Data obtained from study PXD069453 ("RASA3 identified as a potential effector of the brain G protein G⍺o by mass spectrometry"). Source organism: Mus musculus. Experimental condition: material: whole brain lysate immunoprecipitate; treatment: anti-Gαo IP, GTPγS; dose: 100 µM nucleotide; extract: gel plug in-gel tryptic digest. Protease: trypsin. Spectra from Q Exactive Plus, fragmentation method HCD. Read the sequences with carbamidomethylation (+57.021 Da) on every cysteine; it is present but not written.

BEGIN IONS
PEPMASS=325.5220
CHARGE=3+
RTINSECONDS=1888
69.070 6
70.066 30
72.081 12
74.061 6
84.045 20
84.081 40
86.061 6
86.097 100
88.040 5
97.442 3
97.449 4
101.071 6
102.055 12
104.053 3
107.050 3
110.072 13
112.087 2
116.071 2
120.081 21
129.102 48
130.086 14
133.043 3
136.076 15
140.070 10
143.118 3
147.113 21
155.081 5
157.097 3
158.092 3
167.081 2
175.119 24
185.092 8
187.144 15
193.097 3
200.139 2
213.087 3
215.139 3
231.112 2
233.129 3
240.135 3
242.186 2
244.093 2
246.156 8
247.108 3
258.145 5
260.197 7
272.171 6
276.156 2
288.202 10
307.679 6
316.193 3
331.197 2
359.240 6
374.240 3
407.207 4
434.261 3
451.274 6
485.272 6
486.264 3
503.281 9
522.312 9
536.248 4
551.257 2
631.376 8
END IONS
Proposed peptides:
1. ETIKENIK (confidence 0.98)
Elemental formula: C42H75N11O15 | Precursor mass error: -0.2 ppm | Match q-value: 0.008 | Precursor neutral mass: 973.544 Da | Order taken from the database: E1-I3
Labelled peaks: 147.11 (y1); 74.06 (y1++); 260.20 (y2); 374.24 (y3); 503.28 (y4); 631.38 (y5); 316.19 (y5++); 129.10 (y1-H2O); 130.09 (y1-NH3); 242.19 (y2-H2O); 485.27 (y4-H2O); 307.68 (y5-NH3++); 213.09 (b2-H2O); 102.06 (a1); 84.05 (imm E-H2O); 84.08 (imm K-NH3); 86.10 (imm L/I)